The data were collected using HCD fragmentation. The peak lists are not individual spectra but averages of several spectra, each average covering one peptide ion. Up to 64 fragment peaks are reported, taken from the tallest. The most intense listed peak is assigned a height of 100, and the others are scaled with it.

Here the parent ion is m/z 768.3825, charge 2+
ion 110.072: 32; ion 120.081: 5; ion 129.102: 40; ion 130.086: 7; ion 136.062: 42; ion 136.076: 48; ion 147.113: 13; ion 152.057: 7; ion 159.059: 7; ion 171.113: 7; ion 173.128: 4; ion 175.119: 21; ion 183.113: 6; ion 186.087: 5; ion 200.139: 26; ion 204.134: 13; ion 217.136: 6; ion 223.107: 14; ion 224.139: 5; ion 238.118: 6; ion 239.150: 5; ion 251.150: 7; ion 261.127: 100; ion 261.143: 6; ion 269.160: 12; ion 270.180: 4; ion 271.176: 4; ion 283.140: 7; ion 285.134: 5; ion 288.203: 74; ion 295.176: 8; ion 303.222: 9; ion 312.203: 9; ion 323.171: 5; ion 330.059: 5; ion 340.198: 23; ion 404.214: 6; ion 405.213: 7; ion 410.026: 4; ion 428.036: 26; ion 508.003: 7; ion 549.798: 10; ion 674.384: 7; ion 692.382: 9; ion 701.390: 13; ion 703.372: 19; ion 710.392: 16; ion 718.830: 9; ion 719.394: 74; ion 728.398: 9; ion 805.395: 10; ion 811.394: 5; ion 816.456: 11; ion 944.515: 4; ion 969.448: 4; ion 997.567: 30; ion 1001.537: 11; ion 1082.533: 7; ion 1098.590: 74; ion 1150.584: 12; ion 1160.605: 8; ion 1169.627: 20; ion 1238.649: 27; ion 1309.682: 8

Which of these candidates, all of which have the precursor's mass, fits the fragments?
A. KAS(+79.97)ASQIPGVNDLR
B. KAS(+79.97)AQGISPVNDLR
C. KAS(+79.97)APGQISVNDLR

C.

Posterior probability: 0.99
What each peak is: 175.119 = y1; 183.113 = b2-NH3; 186.087 = GQ internal; 200.139 = b2; 269.160 = b3-H3PO4; 271.176 = y2-NH3; 283.140 = PGQ internal; 288.203 = y2; 340.198 = b4-H3PO4; 549.798 = y10 2+; 703.372 = y6; 719.394 = parent-H3PO4 2+; 816.456 = y7; 944.515 = y8; 1001.537 = y9; 1098.590 = y10; 1150.584 = b12-H3PO4; 1169.627 = y11; 1238.649 = y12-H3PO4; 1309.682 = y13-H3PO4